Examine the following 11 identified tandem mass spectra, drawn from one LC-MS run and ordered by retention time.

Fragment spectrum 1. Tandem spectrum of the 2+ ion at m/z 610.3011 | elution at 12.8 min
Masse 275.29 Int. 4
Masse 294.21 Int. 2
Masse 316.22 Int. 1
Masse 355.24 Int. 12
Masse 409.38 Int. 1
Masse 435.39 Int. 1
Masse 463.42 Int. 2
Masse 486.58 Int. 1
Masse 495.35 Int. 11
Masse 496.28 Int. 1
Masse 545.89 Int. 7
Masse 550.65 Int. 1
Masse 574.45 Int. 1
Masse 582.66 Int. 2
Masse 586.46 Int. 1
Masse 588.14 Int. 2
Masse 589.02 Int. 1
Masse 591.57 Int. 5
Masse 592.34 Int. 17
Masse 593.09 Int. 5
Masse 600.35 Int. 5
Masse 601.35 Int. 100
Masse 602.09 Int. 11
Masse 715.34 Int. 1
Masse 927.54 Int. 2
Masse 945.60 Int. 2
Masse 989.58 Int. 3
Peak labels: 275.29 is y2, 592.34 is y5, 989.58 is y8, 495.35 is y8^2+, 545.89 is y9^2+, 945.60 is b8, 600.35 is a5, 601.35 is p-18^2+
Hits:
* ETPNWTTDKK - 90%
PTMs: none; Residues the ladder does not order: P3-W5, T6-D8

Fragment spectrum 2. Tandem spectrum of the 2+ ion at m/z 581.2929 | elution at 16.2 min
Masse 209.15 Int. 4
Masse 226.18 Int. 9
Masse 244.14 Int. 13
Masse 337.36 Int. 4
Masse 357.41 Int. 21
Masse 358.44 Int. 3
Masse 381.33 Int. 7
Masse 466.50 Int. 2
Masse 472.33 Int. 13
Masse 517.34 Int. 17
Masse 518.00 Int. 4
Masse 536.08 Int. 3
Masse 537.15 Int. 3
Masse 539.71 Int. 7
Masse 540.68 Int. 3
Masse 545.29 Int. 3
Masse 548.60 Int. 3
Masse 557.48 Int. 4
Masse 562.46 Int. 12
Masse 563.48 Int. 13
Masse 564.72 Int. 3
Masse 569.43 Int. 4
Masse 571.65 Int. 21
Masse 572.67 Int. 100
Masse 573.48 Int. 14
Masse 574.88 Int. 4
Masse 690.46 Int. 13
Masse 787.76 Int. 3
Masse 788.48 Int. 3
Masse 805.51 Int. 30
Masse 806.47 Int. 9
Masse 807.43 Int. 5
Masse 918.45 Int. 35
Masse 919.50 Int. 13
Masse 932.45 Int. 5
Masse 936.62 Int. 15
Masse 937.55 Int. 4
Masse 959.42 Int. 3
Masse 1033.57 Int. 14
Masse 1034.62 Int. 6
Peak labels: 244.14 is y2, 357.41 is y3, 472.33 is y4, 936.62 is y8, 1033.57 is y9, 517.34 is y9^2+, 226.18 is b2, 690.46 is b6, 805.51 is b7, 918.45 is b8, 569.43 is y5-18, 209.15 is b2-17, 337.36 is b3-18, 557.48 is b5-18, 788.48 is b7-17, 572.67 is p-18^2+, 358.44 is y3 13C, 806.47 is b7 13C, 919.50 is b8 13C, 937.55 is y8 13C, 1034.62 is y9 13C
Hits:
* KPEGYDDIPK - 99%
PTMs: none; Residues the ladder does not order: E3-D6, P9-K10

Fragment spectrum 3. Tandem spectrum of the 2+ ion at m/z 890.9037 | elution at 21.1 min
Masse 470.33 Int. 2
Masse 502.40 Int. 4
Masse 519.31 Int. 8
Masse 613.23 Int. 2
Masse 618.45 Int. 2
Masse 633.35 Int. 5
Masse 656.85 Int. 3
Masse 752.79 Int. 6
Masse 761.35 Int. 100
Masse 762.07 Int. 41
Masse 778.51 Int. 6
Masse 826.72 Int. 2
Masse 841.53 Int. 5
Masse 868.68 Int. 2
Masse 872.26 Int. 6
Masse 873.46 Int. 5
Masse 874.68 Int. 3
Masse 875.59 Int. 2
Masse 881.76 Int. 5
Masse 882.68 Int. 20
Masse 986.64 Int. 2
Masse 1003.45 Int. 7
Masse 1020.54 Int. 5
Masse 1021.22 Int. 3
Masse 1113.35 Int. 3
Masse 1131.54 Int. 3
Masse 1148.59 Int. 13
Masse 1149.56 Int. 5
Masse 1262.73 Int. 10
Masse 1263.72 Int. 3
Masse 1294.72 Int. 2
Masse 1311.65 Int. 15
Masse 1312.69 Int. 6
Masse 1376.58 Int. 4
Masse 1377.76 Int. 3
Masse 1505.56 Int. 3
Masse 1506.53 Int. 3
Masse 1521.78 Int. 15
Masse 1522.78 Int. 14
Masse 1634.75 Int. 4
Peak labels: 519.31 is y4, 618.45 is y5, 778.51 is y6, 1020.54 is y8, 1148.59 is y9, 1311.65 is y10, 1521.78 is y12, 841.53 is y13^2+, 470.33 is b4, 633.35 is b5, 1262.73 is b10, 1376.58 is b11, 1634.75 is b13, 1131.54 is y9-17, 986.64 is b8-17, 882.68 is p-17^2+, 1149.56 is y9 13C, 1263.72 is b10 13C, 1312.69 is y10 13C, 1377.76 is b11 13C, 1522.78 is y12 13C
Hits:
* VC[+57.0215]PIYQNQC[+57.0215]VNEEK - 99%
PTMs: carbamidomethylation on C2 and carbamidomethylation on C9; Residues the ladder does not order: P3-I4, N7-Q8

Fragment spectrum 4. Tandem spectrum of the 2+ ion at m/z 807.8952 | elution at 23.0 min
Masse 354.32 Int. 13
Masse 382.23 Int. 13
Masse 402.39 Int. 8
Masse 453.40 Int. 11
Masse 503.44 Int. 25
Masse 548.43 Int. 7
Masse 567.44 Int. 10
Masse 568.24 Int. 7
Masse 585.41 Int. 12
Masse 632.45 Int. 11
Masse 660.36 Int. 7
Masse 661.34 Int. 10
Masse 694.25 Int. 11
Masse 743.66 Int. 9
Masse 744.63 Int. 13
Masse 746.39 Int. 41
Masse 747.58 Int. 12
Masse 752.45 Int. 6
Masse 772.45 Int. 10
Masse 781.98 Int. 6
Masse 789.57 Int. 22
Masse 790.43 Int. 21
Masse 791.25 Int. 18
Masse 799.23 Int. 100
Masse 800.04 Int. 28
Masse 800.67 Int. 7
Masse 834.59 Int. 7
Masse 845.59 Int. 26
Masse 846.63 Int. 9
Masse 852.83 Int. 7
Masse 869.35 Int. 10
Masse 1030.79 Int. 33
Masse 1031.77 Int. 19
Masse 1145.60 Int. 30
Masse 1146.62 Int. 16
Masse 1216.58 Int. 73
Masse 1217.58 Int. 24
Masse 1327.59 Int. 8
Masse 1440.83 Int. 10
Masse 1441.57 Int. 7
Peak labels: 402.39 is y3, 503.44 is y4, 632.45 is y5, 746.39 is y6, 845.59 is y7, 1030.79 is y9, 1145.60 is y10, 1216.58 is y11, 694.25 is y13^2+, 585.41 is b7, 869.35 is b10, 1327.59 is b14, 1440.83 is b15, 382.23 is b5-17, 453.40 is b6-17, 567.44 is b7-18, 752.45 is b9-18, 799.23 is p-18^2+, 747.58 is y6 13C, 846.63 is y7 13C, 1031.77 is y9 13C, 1146.62 is y10 13C, 1217.58 is y11 13C
Hits:
* GGNGIADGQVNETNLR - 99%
PTMs: none; Residues the ladder does not order: G1-N3, G4-I5, G8-Q9

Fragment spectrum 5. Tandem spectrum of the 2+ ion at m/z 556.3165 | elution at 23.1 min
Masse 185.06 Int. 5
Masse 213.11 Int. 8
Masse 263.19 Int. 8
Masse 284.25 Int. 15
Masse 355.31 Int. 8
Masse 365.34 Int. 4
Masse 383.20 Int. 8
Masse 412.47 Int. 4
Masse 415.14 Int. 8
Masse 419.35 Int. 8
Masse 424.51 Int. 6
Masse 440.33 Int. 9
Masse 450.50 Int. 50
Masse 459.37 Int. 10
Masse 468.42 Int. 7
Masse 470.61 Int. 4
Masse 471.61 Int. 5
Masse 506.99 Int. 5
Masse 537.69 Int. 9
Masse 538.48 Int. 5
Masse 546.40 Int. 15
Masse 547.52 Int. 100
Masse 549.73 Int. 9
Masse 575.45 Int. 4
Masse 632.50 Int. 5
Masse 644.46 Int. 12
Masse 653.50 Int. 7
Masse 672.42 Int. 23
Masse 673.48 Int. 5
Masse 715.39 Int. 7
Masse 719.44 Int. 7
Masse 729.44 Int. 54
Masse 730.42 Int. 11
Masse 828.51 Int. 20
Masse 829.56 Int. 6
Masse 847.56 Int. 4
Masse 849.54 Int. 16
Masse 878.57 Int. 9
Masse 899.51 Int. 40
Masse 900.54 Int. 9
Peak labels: 575.45 is y5, 672.42 is y6, 729.44 is y7, 828.51 is y8, 899.51 is y9, 450.50 is y9^2+, 506.99 is y10^2+, 213.11 is b2, 284.25 is b3, 383.20 is b4, 440.33 is b5, 878.57 is b9, 365.34 is b4-18, 355.31 is a4, 547.52 is p-18^2+, 673.48 is y6 13C, 730.42 is y7 13C, 829.56 is y8 13C, 900.54 is y9 13C
Hits:
* VIAVGPGFHSK - 99%
PTMs: none; Residues the ladder does not order: G7-H9, S10-K11

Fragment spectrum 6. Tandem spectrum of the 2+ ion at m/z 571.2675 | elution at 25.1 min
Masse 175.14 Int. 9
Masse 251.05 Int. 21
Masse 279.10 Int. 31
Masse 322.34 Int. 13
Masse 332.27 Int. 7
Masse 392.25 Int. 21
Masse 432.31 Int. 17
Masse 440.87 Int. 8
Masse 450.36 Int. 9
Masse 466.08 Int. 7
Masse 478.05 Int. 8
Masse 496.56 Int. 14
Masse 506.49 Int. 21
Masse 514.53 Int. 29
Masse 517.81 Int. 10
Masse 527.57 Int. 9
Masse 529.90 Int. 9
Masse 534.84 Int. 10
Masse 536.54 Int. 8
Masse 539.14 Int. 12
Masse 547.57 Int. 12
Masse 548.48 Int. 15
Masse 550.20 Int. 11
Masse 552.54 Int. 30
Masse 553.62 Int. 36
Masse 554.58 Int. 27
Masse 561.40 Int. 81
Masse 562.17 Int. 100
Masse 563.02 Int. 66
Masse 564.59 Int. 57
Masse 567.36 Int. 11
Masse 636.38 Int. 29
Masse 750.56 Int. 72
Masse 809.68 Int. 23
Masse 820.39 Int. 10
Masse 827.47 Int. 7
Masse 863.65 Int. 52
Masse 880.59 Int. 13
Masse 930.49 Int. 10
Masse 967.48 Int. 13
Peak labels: 175.14 is y1, 322.34 is y2, 450.36 is y3, 636.38 is y5, 750.56 is y6, 863.65 is y7, 279.10 is b2, 392.25 is b3, 506.49 is b4, 820.39 is b7, 967.48 is b8, 251.05 is a2, 432.31 is y3-18 or y7^2+, 562.17 is p-18^2+
Hits:
* DYINGEQFR - 99%
PTMs: none; Residues the ladder does not order: D1-Y2, G5-E6

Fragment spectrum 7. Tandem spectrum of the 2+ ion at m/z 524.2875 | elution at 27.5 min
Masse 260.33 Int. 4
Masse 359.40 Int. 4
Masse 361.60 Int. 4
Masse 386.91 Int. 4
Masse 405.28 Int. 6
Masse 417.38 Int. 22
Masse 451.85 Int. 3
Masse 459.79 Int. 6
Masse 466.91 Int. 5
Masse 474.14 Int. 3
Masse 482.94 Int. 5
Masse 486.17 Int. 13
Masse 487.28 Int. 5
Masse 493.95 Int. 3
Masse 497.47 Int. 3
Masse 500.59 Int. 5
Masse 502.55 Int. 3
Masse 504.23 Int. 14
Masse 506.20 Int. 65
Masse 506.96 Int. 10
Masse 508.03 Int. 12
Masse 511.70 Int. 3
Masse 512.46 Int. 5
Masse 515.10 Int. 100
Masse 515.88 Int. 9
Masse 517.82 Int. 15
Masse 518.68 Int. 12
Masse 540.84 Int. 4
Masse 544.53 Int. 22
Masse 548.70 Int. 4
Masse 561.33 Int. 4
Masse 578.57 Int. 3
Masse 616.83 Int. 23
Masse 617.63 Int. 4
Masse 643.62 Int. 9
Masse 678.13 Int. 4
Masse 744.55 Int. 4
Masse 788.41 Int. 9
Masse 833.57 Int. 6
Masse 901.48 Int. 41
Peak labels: 260.33 is y2, 359.40 is y3, 544.53 is y5, 643.62 is y6, 744.55 is y7, 459.79 is y9^2+, 405.28 is b4, 504.23 is b5, 561.33 is b6, 788.41 is b8, 901.48 is b9, 486.17 is b5-18, 515.10 is p-18^2+
Hits:
* [+42.0106]-SSSTVGQVIK - 99%
PTMs: acetylation on the N-terminus; Residues the ladder does not order: none

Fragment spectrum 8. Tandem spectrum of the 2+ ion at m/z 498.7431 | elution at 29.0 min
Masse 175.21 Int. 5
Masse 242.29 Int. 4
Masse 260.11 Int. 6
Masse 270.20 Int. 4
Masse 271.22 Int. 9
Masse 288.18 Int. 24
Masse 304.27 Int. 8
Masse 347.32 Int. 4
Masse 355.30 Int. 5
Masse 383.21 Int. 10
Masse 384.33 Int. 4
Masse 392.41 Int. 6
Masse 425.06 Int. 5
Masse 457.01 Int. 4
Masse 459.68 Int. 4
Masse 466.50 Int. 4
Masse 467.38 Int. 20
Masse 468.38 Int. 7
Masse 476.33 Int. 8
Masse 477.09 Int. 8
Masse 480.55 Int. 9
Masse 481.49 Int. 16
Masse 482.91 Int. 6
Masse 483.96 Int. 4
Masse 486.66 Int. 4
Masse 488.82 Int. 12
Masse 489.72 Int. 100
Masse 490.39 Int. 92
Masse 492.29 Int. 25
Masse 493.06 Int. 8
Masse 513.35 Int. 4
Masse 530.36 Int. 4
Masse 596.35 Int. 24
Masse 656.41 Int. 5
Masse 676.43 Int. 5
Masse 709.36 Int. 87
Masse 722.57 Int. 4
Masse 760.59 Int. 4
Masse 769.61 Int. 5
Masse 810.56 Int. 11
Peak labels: 175.21 is y1, 304.27 is y2, 467.38 is y3, 596.35 is y4, 709.36 is y5, 355.30 is y5^2+, 810.56 is y6, 288.18 is b2, 530.36 is b4, 270.20 is b2-18, 271.22 is b2-17, 383.21 is b3-18, 489.72 is p-18^2+, 468.38 is y3 13C
Hits:
* WTIEYER - 99%
PTMs: none; Residues the ladder does not order: none

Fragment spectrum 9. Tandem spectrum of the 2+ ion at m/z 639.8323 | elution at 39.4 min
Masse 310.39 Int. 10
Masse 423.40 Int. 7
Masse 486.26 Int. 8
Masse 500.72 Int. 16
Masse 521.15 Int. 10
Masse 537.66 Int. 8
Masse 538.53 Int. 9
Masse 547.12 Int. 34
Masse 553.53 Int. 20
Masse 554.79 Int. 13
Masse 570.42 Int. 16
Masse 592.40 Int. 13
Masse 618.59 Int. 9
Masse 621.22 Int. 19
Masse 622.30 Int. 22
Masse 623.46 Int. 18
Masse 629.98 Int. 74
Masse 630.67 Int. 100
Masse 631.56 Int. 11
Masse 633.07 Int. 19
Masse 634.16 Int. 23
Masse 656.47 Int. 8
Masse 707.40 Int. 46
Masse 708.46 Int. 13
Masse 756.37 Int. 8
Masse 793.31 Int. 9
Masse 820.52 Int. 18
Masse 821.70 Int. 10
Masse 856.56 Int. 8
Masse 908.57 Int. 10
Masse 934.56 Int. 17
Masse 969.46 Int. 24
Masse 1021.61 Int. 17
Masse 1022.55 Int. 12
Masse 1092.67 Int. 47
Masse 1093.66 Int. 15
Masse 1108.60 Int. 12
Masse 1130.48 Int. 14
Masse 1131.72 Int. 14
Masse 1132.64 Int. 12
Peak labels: 310.39 is y2, 423.40 is y3, 793.31 is y7, 908.57 is y8, 1108.60 is y10, 554.79 is y10^2+, 486.26 is b5, 656.47 is b7, 856.56 is b9, 969.46 is b10, 630.67 is p-18^2+
Hits:
* GIEADGIEALYK - 99%
PTMs: none; Residues the ladder does not order: G1-I2, E3-A4, G6-I7, E8-A9, Y11-K12

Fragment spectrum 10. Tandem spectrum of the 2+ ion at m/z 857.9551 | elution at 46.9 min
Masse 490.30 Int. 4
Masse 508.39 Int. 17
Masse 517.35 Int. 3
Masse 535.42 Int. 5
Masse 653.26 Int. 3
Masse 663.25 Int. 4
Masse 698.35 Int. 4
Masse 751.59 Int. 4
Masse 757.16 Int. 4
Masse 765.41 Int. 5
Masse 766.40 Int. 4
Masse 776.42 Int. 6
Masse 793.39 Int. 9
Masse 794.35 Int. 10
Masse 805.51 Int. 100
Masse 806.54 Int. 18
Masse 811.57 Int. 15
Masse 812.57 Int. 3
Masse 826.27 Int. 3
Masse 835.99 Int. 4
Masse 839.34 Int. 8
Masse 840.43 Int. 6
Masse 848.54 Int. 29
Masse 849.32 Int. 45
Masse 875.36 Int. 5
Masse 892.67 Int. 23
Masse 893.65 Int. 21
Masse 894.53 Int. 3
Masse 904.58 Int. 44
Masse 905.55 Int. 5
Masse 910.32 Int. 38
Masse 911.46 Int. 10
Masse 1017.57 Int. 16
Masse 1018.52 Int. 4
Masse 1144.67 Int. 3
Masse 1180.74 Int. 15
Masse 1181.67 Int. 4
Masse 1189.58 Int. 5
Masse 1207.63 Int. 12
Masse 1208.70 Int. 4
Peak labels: 508.39 is y4, 805.51 is y7, 904.58 is y8, 1017.57 is y9, 1180.74 is y10, 535.42 is b5, 698.35 is b6, 811.57 is b7, 910.32 is b8, 1207.63 is b11, 490.30 is y4-18, 517.35 is b5-18, 793.39 is b7-18, 794.35 is b7-17, 892.67 is b8-18, 1189.58 is b11-18, 849.32 is p-18^2+, 806.54 is y7 13C, 812.57 is b7 13C, 905.55 is y8 13C, 911.46 is b8 13C, 1018.52 is y9 13C, 1181.67 is y10 13C, 1208.70 is b11 13C
Hits:
* VGTNYYIVPSLPYTK - 90%
PTMs: none; Residues the ladder does not order: V1-Y5, P9-L11, P12-K15

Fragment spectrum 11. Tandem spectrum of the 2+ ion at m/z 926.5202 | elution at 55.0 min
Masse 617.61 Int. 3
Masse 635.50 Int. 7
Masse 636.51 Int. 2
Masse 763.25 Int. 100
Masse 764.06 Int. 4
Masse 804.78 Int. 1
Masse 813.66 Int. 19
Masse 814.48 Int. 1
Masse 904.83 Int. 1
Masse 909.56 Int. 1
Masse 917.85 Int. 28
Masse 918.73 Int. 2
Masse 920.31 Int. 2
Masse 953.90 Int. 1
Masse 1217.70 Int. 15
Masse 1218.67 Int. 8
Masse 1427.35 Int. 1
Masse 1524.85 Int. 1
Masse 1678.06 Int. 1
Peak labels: 1217.70 is y11, 1524.85 is y14, 763.25 is y14^2+, 813.66 is y15^2+, 635.50 is b6, 1678.06 is b16, 617.61 is b6-18, 917.85 is p-18^2+, 636.51 is b6 13C, 1218.67 is y11 13C
Hits:
* LLTPPIPENYLGNALAR - 90%
PTMs: none; Residues the ladder does not order: P4-I6, P7-A16

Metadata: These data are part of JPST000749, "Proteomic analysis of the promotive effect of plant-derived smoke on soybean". Recorded for this sample: organism: Glycine max (soybean). Proteolytic enzyme: trypsin. Analysis was carried out on LTQ Orbitrap. Fragment tolerance: 0.5 m/z.